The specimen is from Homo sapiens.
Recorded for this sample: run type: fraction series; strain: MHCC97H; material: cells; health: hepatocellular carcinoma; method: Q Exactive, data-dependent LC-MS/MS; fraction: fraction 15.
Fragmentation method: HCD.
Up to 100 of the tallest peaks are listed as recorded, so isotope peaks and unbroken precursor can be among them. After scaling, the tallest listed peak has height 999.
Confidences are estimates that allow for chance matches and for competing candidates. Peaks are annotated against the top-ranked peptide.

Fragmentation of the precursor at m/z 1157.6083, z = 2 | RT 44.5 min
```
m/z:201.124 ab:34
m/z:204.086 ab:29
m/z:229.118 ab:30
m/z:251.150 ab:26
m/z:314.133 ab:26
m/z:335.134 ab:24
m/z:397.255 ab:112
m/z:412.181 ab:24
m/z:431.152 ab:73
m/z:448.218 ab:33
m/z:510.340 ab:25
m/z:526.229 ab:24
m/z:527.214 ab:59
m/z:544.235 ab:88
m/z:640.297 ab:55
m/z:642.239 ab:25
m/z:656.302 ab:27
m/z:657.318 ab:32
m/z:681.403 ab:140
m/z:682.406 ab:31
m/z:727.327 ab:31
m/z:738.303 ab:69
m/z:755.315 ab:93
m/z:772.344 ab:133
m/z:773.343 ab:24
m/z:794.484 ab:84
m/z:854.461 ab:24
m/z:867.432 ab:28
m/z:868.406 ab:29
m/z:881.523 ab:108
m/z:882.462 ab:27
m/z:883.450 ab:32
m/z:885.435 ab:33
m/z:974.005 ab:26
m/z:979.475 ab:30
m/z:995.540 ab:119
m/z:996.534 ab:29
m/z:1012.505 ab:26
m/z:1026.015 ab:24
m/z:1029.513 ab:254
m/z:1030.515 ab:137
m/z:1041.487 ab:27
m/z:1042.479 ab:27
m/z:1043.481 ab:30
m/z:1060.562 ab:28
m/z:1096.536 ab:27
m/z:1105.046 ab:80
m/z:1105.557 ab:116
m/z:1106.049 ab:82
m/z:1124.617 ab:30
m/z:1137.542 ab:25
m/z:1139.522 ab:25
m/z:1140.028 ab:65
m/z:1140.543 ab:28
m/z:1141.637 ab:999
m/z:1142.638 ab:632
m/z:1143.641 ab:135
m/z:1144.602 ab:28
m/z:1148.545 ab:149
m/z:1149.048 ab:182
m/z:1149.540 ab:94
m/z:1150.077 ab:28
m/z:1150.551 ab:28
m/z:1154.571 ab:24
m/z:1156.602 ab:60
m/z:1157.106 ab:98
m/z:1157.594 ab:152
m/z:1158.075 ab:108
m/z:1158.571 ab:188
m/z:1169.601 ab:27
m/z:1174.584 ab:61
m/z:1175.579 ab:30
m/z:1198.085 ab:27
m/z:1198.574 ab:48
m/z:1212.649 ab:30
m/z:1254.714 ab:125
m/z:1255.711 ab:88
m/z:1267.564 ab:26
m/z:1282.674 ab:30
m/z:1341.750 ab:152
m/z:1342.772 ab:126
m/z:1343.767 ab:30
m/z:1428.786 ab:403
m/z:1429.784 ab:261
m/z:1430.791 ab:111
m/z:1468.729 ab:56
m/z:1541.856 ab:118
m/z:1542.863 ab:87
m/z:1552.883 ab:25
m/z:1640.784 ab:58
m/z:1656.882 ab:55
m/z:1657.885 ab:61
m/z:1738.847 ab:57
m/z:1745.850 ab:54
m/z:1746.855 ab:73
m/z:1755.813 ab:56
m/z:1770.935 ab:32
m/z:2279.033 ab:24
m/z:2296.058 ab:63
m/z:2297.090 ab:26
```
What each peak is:
- y(10), 1141.64
- y(10) 13C, 1142.64
- y(13), 1428.79
- y(13) 13C, 1429.78
- y(12), 1341.75
- y(6), 681.40
- y(10) 13C2, 1143.64
- b(7), 772.34
- y(11), 1254.71
- y(14), 1541.86
- y(3), 397.26
- y(13) 13C2, 1430.79
- y(8), 881.52
- precursor(2+), 1157.11
- b(7)-NH3, 755.32
- y(11) 13C, 1255.71
- y(14) 13C, 1542.86
- y(7), 794.48
- internal-SNND, 431.15
- y(15) 13C, 1657.89
- b(6)-NH3, 640.30
- y(15), 1656.88
- a(2), 201.12
- b(8), 885.44
- y(16), 1770.94
- b(6), 657.32
- y(6) 13C, 682.41
- y(10)-NH3, 1124.62
- b(2), 229.12
- b(10)-NH3 13C, 1043.48
- b(8)-NH3, 868.41
- b(8)-H2O, 867.43
- b(10)-H2O, 1041.49
- b(10)-NH3, 1042.48
- internal-LH, 251.15
- y(4), 510.34
- b(11)-H2O, 1154.57
- b(7) 13C, 773.34
Peptide: LDLSNNDISSLPYSLGNLHLK via the M+1 peak (confidence 0.90)
Calculated monoisotopic mass: 2312.2012 Da
Matched intensity: 56%
Taxon: Homo sapiens
Neutral mass: 2313.202 Da (M+1 peak)
Order not fixed by the main ion series: L1-D2, L3-N5, P12-Y13, G16-N17, H19-K21